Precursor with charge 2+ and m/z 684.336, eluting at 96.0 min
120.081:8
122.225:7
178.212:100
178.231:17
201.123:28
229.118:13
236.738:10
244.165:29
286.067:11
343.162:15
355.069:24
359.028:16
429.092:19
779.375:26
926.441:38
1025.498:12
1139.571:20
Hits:
* DLNVFFSWDPK (0.99)
Modified residues: none; Monoisotopic mass: 1366.6558 Da; Explained intensity: 43%; Cleavages seen: 5 of 10; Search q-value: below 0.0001; Neutral mass: 1366.657 Da
Assigned peaks:
244.165  y2
779.375  y6
926.441  y7
1025.498  y8
229.118  b2
343.162  b3
201.123  a2
120.081  imm(F)

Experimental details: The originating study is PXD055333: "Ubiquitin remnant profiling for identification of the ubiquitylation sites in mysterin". The sample was obtained from Homo sapiens. Sample conditions: strain: HEK293T; material: cells; genotype: mysterin wild type overexpression; extract: K-ε-GG ubiquitin remnant peptide enrichment. Digestion: trypsin. Precursors were fragmented using HCD; instrument: Orbitrap Fusion Lumos.